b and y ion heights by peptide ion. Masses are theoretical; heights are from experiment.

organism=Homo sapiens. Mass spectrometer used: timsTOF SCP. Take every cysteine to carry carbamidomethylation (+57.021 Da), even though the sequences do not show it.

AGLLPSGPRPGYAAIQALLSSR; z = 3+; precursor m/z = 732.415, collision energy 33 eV
> 242.150 ... 59.7 [b3+]
> 262.151 ... 47.9 [y2+]
> 349.183 ... 40.3 [y3+]
> 355.234 ... 80.6 [b4+]
> 387.727 ... 60.2 [y7++]
> 444.269 ... 76.0 [y8++]
> 452.287 ... 61.7 [b5+]
> 462.267 ... 63.3 [y4+]
> 539.319 ... 55.1 [b6+]
> 575.351 ... 39.8 [y5+]
> 596.340 ... 57.1 [b7+]
> 619.338 ... 40.3 [b13++]
> 646.388 ... 42.4 [y6+]
> 654.857 ... 53.6 [b14++]
> 711.399 ... 56.1 [b15++]
> 774.447 ... 62.7 [y7+]
> 775.428 ... 49.5 [b16++]
> 800.452 ... 58.2 [y15++]
> 828.963 ... 56.1 [y16++]
> 872.479 ... 76.0 [y17++]
> 887.531 ... 29.1 [y8+]
> 921.005 ... 100.0 [y18++]
> 977.547 ... 51.0 [y19++]
> 1237.669 ... 23.0 [b13+]
> 1308.706 ... 15.3 [b14+]

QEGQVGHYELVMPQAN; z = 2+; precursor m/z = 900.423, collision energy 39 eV
> 315.130 ... 7.2 [b3+]
> 332.156 ... 11.9 [y3+]
> 429.209 ... 100.0 [y4+]
> 560.250 ... 16.3 [y5+]
> 659.318 ... 7.8 [y6+]
> 736.337 ... 8.5 [b7+]
> 772.402 ... 14.0 [y7+]
> 899.401 ... 11.6 [b8+]
> 1028.443 ... 3.5 [b9+]
> 1141.527 ... 6.5 [b10+]
> 1201.567 ... 7.5 [y10+]
> 1240.596 ... 8.7 [b11+]
> 1258.589 ... 11.8 [y11+]
> 1371.636 ... 9.3 [b12+]

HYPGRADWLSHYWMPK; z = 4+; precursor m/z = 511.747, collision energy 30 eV
> 244.166 ... 88.0 [y2+]
> 301.130 ... 69.6 [b2+]
> 375.206 ... 39.2 [y3+]
> 399.188 ... 100.0 [b7++]
> 492.228 ... 90.5 [b8++]
> 548.770 ... 36.1 [b9++]
> 561.285 ... 27.9 [y4+]
> 592.286 ... 81.6 [b10++]
> 660.815 ... 65.8 [b11++]
> 724.349 ... 51.9 [y5+]
> 742.347 ... 70.3 [b12++]
> 795.388 ... 34.8 [y12++]
> 797.369 ... 44.3 [b7+]
> 861.408 ... 32.9 [y6+]
> 948.440 ... 37.4 [y7+]
> 983.448 ... 25.3 [b8+]